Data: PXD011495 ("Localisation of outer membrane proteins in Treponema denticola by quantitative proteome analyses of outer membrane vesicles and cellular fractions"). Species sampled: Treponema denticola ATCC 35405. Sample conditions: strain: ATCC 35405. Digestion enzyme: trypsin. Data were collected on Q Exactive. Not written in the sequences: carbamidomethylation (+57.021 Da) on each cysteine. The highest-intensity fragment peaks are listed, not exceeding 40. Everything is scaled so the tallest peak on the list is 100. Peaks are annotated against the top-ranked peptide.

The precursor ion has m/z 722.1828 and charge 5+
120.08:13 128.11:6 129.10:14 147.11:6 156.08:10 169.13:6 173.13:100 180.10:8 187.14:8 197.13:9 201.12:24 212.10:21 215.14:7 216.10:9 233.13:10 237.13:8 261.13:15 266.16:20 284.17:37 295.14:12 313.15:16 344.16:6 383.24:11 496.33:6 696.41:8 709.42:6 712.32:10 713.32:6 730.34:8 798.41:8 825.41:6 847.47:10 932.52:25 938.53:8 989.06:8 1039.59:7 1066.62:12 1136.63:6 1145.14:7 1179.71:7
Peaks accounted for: 120.08 imm F, 129.10 y1-H2O+, 147.11 y1+, 173.13 a2+, 187.14 int(LT-CO), 197.13 int(LT-H2O), 201.12 b2+, 212.10 int(NP), 215.14 int(LT), 216.10 int(TN), 233.13 int(LM[+15.9949]-CO), 237.13 int(VH), 261.13 int(LM[+15.9949]), 266.16 y2-H2O+, 284.17 y2+, 295.14 int(TNP-H2O), 313.15 int(TNP), 383.24 y3+, 496.33 y4+, 696.41 y6+, 709.42 y12++, 712.32 b8-H2O+, 730.34 b8+, 825.41 b9-H2O+, 847.47 y14++, 932.52 y16++, 938.53 y8+, 989.06 y17++, 1039.59 y18++, 1066.62 y9+, 1136.63 y20-NH3++, 1145.14 y20++, 1179.71 y10+
Proposed peptide: TVGNDTAALM[+15.9949]LTNPNTLGLFETHIKEIAEIVHK
Estimated confidence: 99%
Intensity explained: 91%
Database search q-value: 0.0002
Source protein: Probable glycine dehydrogenase (decarboxylating) subunit 2 (gcvPB, P62031)
Species: Treponema denticola
Observed mass: 3605.878 Da